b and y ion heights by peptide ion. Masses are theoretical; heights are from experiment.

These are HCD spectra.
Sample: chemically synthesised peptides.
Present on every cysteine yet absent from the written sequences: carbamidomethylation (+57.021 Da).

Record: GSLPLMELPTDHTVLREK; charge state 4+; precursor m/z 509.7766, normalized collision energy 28
145.061 3 b2
147.113 2 y1
258.145 2 b3
276.155 1 y2
294.843 1 y7^3
355.198 3 b4
373.232 1 y6^2
399.219 18 y10^3
432.257 2 y3
436.914 1 y11^3
441.761 8 y7^2
468.282 4 b5
499.275 3 y8^2
523.608 1 y13^3
549.799 9 y9^2
561.303 1 y14^3
587.650 10 b16^3
593.654 55 y15^3
598.325 100 y10^2
599.322 20 b6
631.349 5 y16^3
644.409 4 y5
654.867 18 y11^2
719.388 16 y12^2
728.365 6 b7
745.457 6 y6
784.909 42 y13^2
841.449 12 b8
841.451 12 y14^2
882.516 5 y7
889.977 1 y15^2
997.543 1 y8
1098.590 1 y9
1195.643 3 y10

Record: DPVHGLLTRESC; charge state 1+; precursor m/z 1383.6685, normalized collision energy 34
449.214 2 b4
506.236 2 b5
551.224 1 y4
619.320 3 b6
652.272 1 y5
732.404 3 b7
765.356 1 y6
833.452 1 b8
878.440 1 y7
935.461 2 y8
989.553 1 b9
1072.520 2 y9
1118.595 1 b10
1171.589 2 y10
1205.627 2 b11
1268.642 100 y11

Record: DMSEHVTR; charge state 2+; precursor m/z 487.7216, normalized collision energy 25
175.119 13 y1
247.075 24 b2
256.651 14 y4^2
276.167 22 y2
321.172 2 y5^2
334.107 10 b3
364.688 79 y6^2
375.235 22 y3
430.208 61 y7^2
463.149 2 b4
512.294 51 y4
600.208 10 b5
641.337 22 y5
699.277 11 b6
728.369 100 y6

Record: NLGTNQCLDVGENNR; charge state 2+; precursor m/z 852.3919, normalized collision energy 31
175.119 8 y1
228.134 39 b2
285.156 10 b3
289.162 7 y2
386.203 5 b4
403.205 20 y3
500.246 4 b5
532.247 13 y4
589.269 100 y5
628.305 6 b6
688.337 69 y6
795.370 2 y14^2
803.364 67 y7
901.420 2 b8
916.448 45 y8
1076.479 69 y9
1204.537 28 y10
1301.579 7 b12
1318.580 31 y11
1419.628 10 y12
1476.650 33 y13

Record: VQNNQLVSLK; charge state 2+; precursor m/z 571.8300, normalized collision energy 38
147.113 51 y1
228.134 48 b2
260.197 24 y2
342.177 6 b3
347.229 100 y3
446.297 48 y4
456.220 4 b4
559.381 36 y5
687.440 14 y6
801.483 20 y7
915.526 53 y8
1043.584 4 y9

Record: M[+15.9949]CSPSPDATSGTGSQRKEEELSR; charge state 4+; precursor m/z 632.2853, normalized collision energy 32
175.119 4 y1
308.073 32 b2
375.235 5 y3
395.105 22 b3
473.911 4 y12^3
492.918 7 y13^3
504.278 4 y4
521.929 10 y14^3
555.611 10 y15^3
579.190 26 b5
579.290 5 y16^3
631.328 4 y10^2
633.320 11 y5
649.984 24 y18^3
659.839 26 y11^2
678.994 4 y19^3
710.363 19 y12^2
711.345 14 y20^3
738.874 75 y13^2
740.356 12 y21^3
782.390 100 y14^2
791.270 16 b7
832.914 45 y15^2
862.307 10 b8
868.432 20 y16^2
925.946 17 y17^2
974.472 20 y18^2
1017.988 6 y19^2

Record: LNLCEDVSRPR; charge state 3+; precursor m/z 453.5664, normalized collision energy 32
175.119 5 y1
228.134 28 b2
258.156 2 y4^2
272.172 12 y2
307.690 36 y5^2
341.218 5 b3
365.204 14 y6^2
428.273 1 y3
429.725 25 y7^2
509.740 72 y8^2
515.305 4 y4
566.282 100 y9^2
614.373 7 y5
623.304 79 y10^2
729.400 3 y6
858.443 4 y7
1018.473 3 y8